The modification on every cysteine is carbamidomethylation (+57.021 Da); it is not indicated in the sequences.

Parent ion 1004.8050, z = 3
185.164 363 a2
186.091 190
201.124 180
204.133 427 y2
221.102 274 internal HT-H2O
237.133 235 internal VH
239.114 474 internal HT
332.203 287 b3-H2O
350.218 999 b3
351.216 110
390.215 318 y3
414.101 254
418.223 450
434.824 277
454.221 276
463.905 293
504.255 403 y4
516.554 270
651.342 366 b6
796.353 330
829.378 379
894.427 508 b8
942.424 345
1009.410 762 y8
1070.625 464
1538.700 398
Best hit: LVHTAENEFLQEHLASAIANCCNWGK
Match probability: 0.90
Elemental formula: C130H198N38O41S2; Theoretical neutral mass: 3011.4018 Da; Cleavages seen: 7 of 25; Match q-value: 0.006

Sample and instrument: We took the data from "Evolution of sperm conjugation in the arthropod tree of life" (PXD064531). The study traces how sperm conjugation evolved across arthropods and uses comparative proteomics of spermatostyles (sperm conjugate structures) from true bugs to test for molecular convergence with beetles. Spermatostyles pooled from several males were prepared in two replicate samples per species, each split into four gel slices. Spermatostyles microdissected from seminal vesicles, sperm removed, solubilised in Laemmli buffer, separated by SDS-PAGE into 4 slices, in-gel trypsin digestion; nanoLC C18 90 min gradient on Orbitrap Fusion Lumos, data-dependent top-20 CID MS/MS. Recorded for this sample: organism: Cuerna striata; material: spermatostyles (pooled from several males); extract: SDS-PAGE gel slice, in-gel tryptic digest; fraction: gel slice 3. Peptides were generated by digestion with trypsin. The experiment used Orbitrap Fusion Lumos as its mass spectrometer.